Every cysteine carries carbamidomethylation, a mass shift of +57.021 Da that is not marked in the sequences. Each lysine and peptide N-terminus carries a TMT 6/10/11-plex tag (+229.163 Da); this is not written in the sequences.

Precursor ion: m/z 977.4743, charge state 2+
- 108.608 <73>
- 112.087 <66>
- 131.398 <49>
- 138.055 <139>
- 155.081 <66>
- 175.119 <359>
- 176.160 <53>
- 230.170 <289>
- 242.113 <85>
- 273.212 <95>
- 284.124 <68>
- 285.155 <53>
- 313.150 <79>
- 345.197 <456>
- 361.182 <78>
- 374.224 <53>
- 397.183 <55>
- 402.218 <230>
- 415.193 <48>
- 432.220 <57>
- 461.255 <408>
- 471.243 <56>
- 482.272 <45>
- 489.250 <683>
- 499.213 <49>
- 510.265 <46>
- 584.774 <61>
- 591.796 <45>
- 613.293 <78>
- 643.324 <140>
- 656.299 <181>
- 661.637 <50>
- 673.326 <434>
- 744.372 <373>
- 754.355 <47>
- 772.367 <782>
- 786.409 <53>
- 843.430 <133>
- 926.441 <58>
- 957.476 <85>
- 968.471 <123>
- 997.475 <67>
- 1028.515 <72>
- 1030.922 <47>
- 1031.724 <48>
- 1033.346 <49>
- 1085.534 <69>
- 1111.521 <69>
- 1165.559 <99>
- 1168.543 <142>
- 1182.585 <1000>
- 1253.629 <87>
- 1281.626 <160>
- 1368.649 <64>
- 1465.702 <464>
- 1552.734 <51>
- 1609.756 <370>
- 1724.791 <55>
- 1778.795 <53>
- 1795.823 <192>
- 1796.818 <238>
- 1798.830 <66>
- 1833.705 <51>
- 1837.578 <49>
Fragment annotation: y1 +R 175.119, y3 +GE 361.182, y4 +A 432.220, y7 +P[Oxidation]GA 673.326, y8 +L 786.409, y9 +G 843.430, y10 +N 957.476, y11 +A 1028.515, y12 +G 1085.534, y13 +P 1182.585, y13++ 591.796, y15 +GE 1368.649, y16 +P 1465.702, y17 +S 1552.734, y18 +G 1609.756, b1 +D 345.197, b2 +G 402.218, b3 +S 489.250, b5 +PG 643.324, b6 +E 772.367, b8 +PG 926.441, b9 +A 997.475, b10 +N 1111.521, b11 +G 1168.543, b12 +L 1281.626, y4-NH3 415.193, y7-NH3 656.299, y13-NH3 1165.559, b3-H2O 471.243, b6-H2O 754.355, a2 374.224, a3 461.255, a6 744.372, a12 1253.629, precursor-H2O++ 968.471, internal PG 155.081, internal GSP 242.113, internal PGE 284.124, internal NGL 285.155, internal P[Oxidation]GAA 313.150, internal PGANG 397.183, internal P[Oxidation]GAAGE 499.213, internal PGANGL 510.265, R-NH3 immonium 112.087, whole tag 230.170
Proposed peptide: DGSPGEPGANGLP[Oxidation]GAAGER, 0.70
Precursor neutral mass: 1952.934 Da

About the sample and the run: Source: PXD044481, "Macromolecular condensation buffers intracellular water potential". organism=Mus musculus. Digestion was done with trypsin. Instrument = Q Exactive; fragmentation = HCD.